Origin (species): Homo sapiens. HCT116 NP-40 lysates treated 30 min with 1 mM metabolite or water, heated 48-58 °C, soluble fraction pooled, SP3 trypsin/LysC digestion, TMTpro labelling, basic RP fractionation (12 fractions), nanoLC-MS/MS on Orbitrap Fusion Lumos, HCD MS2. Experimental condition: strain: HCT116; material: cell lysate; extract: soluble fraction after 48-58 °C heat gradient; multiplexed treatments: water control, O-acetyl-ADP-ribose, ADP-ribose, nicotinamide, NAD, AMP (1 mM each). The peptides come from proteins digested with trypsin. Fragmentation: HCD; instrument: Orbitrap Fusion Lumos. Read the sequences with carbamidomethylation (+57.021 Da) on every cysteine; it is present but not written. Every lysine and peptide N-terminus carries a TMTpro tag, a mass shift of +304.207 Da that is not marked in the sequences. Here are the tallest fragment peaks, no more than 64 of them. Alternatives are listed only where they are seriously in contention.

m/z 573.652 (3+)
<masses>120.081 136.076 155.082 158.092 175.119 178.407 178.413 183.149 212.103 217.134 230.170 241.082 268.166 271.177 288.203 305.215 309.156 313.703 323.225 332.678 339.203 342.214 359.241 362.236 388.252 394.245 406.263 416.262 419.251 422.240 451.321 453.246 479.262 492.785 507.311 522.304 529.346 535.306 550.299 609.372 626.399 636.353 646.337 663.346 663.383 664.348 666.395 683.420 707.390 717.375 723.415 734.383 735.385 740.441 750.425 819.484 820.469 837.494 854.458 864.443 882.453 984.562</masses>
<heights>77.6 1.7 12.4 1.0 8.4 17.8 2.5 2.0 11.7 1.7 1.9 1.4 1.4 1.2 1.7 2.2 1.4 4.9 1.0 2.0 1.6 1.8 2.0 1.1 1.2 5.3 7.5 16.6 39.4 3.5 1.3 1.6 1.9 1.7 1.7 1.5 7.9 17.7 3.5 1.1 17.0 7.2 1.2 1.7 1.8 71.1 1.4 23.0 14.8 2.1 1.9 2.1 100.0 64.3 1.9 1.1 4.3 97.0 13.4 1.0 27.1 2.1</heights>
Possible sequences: {"TEEAFPGGPLGALR": "high, 99%"}
Calculated mass: 1717.9324 Da
Precursor neutral mass: 1717.934 Da
Order not fixed by the main ion series: none
Labelled peaks: 735.385 is b4; 837.494 is y9; 120.081 is immonium F; 664.348 is b3; 740.441 is y8; 419.251 is y9^2; 882.453 is b5; 683.420 is y7; 535.306 is b2; 626.399 is y6; 416.262 is y4; 707.390 is a4; 854.458 is a5; 155.082 is internal PG; 212.103 is internal PGG; 175.119 is y1; 529.346 is y5; 406.263 is b1; 636.353 is a3; 313.703 is y6^2; 820.469 is y9-NH3; 422.240 is internal PGGPL; 305.215 is intact tag; 717.375 is b4-H2O; 984.562 is y10; 359.241 is y3; 723.415 is y8-NH3; 479.262 is internal PGGPLG; 342.214 is y7^2; 507.311 is a2; 288.203 is y2; 492.785 is y10^2; 339.203 is internal PLGA; 309.156 is internal PGGP; 268.166 is internal GPL; 666.395 is y7-NH3; 271.177 is y2-NH3; 646.337 is b3-H2O; 609.372 is y6-NH3; 864.443 is b5-H2O; 158.092 is y1-NH3